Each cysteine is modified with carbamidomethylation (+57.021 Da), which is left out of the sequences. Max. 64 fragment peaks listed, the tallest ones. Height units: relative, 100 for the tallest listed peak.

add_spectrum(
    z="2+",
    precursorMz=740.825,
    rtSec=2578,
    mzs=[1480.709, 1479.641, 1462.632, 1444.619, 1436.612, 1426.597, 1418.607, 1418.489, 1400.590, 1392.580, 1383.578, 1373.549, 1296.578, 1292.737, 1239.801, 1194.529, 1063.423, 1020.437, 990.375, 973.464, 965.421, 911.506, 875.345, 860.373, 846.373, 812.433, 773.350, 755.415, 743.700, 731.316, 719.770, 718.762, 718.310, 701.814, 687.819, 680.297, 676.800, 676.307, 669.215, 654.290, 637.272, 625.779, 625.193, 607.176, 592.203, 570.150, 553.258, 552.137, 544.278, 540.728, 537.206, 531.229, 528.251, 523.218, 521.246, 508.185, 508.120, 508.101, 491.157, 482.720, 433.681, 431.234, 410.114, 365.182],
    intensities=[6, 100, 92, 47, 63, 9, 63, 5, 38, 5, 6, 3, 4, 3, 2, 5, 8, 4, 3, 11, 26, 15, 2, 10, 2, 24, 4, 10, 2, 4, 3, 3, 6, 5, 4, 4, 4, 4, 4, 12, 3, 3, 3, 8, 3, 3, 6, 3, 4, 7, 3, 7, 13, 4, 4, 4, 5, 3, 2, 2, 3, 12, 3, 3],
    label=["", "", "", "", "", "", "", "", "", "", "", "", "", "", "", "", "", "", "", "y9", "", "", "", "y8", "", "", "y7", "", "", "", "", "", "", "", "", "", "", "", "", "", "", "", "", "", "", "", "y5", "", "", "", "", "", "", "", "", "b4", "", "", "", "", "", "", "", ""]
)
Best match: M(ox)SCIISGYSMTSK
Posterior probability: 0.90
Competing matches: none in contention
Molecular formula: C60H101N15O22S3 | Intensity explained: 5% | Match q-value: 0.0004 | From protein: Ig-like domain-containing protein (A0A8D0D2N7) | Protein positions: 40-52 | Observed mass: 1479.635 Da | Stretches of unproven order: M1-I4, G7-Y8, S9-K13

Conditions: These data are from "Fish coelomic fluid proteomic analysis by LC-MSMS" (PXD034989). Proteins were proteolysed with trypsin. Mass spectrometer used: timsTOF Pro.